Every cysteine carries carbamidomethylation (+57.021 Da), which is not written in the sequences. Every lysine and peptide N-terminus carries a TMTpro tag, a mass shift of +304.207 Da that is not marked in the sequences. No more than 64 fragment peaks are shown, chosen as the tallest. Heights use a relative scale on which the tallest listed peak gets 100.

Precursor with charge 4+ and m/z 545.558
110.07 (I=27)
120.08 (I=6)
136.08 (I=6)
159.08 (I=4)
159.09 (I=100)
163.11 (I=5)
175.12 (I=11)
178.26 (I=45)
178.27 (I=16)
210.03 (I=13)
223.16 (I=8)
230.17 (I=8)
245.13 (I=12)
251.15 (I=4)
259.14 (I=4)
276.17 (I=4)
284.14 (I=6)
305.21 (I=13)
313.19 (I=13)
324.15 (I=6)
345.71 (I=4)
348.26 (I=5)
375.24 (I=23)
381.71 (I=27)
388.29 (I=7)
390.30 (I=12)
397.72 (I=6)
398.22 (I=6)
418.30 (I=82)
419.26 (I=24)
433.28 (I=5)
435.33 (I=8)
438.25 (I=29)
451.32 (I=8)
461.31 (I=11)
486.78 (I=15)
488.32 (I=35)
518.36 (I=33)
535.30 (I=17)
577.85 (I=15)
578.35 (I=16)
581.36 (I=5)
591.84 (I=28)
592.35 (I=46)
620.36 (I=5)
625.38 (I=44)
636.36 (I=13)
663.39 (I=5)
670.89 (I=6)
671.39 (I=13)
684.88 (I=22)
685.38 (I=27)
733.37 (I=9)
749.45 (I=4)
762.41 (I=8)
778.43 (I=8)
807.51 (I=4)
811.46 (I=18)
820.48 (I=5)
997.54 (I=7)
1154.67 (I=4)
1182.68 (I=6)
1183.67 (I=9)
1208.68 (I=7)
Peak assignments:
m/z 175.12: y1 +R
m/z 276.17: y2 +T
m/z 375.24: y3 +V
m/z 488.32: y4 +I
m/z 625.38: y5 +H
m/z 313.19: y5^2+
m/z 811.46: y6 +W
m/z 997.54: y7 +W
m/z 398.22: y13^4+
m/z 762.41: b4
m/z 381.71: b4^2+
m/z 438.25: b5^2+ +L
m/z 486.78: b6^2+ +P
m/z 535.30: b7^2+ +P
m/z 1182.68: b8 +L
m/z 591.84: b8^2+
m/z 684.88: b9^2+ +W
m/z 259.14: y2-NH3
m/z 397.72: y6-NH3^2+
m/z 223.16: int(HI-CO)
m/z 251.15: int(HI)
m/z 324.15: int(WH)
m/z 110.07: imm(H)
m/z 159.09: imm(W)
m/z 305.21: tag ion
m/z 685.38: b9^2+ isotope
Best candidate: REGDLPPLWWHIVTR
Chance of being right: 99%
Modifications: only the fixed ones; Molecular formula: C96[13C]7H156N26[15N]2O24; Backbone bonds with an ion: 12 of 14; Protein's organism: Mus musculus

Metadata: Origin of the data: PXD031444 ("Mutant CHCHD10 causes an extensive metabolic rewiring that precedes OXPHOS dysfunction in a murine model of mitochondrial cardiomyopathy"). Derived from Mus musculus. The sample: material: heart. The enzyme used for digestion was trypsin. Peptides were fragmented with HCD and the spectra were recorded on Orbitrap Fusion Lumos.